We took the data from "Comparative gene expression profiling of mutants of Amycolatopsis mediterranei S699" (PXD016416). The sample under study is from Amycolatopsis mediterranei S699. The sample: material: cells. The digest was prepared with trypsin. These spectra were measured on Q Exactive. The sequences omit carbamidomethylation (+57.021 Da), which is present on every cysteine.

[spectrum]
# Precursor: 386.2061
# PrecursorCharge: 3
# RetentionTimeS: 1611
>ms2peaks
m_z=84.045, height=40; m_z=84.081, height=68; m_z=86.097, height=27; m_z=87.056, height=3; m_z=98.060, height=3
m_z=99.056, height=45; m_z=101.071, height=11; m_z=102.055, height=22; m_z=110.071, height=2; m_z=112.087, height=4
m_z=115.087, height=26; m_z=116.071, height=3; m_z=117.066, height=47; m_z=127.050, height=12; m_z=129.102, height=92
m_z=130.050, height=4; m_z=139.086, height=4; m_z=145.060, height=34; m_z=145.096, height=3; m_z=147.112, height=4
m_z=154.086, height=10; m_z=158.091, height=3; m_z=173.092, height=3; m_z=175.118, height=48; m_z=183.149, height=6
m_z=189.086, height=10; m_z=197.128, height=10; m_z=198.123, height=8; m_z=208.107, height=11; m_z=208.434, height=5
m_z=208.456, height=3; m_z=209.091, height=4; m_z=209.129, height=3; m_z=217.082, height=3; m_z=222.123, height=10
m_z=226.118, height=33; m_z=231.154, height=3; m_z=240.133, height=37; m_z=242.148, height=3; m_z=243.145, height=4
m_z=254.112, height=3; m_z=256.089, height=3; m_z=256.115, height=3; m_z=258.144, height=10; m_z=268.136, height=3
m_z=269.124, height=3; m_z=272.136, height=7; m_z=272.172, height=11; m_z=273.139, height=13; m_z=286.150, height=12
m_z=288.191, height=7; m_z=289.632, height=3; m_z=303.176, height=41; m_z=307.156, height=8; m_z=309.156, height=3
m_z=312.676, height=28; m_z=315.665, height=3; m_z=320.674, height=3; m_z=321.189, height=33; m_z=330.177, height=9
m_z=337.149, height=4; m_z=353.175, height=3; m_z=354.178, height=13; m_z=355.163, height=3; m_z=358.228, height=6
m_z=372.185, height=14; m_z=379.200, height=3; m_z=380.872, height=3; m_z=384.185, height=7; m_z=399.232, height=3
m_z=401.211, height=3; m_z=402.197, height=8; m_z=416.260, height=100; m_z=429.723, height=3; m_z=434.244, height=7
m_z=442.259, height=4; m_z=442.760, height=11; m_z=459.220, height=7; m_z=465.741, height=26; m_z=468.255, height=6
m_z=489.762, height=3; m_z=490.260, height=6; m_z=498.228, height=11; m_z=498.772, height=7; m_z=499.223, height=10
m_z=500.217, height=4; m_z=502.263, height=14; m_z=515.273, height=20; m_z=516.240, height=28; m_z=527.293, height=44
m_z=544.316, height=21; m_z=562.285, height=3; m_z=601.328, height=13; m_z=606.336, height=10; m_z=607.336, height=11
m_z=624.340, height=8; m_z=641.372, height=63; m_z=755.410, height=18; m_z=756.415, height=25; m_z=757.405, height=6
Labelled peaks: 84.045 (immonium E-H2O) | 84.081 (immonium K-NH3) | 86.097 (immonium L/I) | 87.056 (immonium N) | 101.071 (immonium Q) | 102.055 (immonium E) | 112.087 (immonium R-NH3) | 117.066 (a2) | 127.050 (b2-H2O) | 145.060 (b2) | 158.091 (y1-NH3) | 175.118 (y1) | 189.086 (int(SE-CO)) | 198.123 (int(PQ-CO)) | 217.082 (int(SE)) | 226.118 (int(PQ)) | 240.133 (int(EK-H2O)) | 242.148 (int(QL)) | 243.145 (int(KN)) | 256.089 (b3-H2O) | 258.144 (int(EK)) | 286.150 (y2-NH3) | 303.176 (y2) | 312.676 (y5-NH3^2) | 321.189 (y5^2) | 354.178 (int(EKN-H2O)) | 372.185 (int(EKN)) | 384.185 (b4-H2O) | 399.232 (y3-NH3) | 402.197 (b4) | 416.260 (y3) | 442.259 (y7^2) | 459.220 (int(SEKN)) | 468.255 (int(KNPQ)) | 498.228 (b5-H2O) | 516.240 (b5) | 527.293 (y4-NH3) | 544.316 (y4) | 624.340 (y5-NH3) | 641.372 (y5) | 755.410 (y6)
Proposed sequence: GSEKNPQLQR (99%)
Calculated monoisotopic mass: 1155.5996 Da
Precursor error: -2.7 ppm
Backbone bonds with an ion: 8 of 9
Protein: Threonine--tRNA ligase (thrS, A0A9R0UAJ9)
Neutral mass: 1155.596 Da